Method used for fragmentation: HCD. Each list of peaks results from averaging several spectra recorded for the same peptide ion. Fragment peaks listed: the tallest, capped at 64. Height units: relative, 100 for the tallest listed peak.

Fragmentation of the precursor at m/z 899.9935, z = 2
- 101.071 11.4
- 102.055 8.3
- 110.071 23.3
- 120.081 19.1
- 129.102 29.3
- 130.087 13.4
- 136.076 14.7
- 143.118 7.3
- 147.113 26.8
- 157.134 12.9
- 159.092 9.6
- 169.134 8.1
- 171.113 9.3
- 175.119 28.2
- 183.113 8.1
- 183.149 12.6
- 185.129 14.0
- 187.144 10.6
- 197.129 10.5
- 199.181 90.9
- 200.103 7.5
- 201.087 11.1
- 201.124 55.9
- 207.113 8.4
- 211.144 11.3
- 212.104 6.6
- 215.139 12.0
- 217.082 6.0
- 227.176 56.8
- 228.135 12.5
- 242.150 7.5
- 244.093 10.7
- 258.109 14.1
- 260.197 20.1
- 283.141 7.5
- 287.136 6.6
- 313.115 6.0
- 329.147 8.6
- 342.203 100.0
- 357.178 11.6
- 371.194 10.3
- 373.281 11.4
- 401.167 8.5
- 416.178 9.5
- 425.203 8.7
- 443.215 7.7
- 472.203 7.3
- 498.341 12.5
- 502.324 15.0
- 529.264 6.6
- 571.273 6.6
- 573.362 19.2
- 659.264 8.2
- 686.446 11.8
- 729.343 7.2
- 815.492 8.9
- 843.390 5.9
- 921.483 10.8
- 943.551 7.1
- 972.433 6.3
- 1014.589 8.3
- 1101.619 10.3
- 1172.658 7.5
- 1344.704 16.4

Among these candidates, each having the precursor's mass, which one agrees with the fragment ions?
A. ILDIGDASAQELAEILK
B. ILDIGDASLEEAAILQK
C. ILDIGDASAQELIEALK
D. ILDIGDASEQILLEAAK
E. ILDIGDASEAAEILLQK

Candidate A, ILDIGDASAQELAEILK. Matched fragment ions of the b and y series: 14 for A, 7 for B, 12 for C, 7 for D and 7 for E.

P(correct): 0.99
Peaks accounted for:
y1	147.11
y2	260.20
y3	373.28
y4	502.32
y5	573.36
y6	686.45
y7	815.49
y8	943.55
y9	1014.59
y10	1101.62
y11	1172.66
y13	1344.70
b2	227.18
b3	342.20
y1-H2O	129.10
y1-NH3	130.09
a2	199.18
int IG-CO	143.12
int LA-CO	157.13
int IG	171.11
int LA	185.13
int AQ	200.10
int AE	201.09
int GDA	244.09
int QE	258.11
int SAQ	287.14
int AQE	329.15
int IGDA	357.18
int QEL	371.19
int DIGD	401.17
int SAQE	416.18
int ELAE	443.22
imm(Q)	101.07
imm(E)	102.06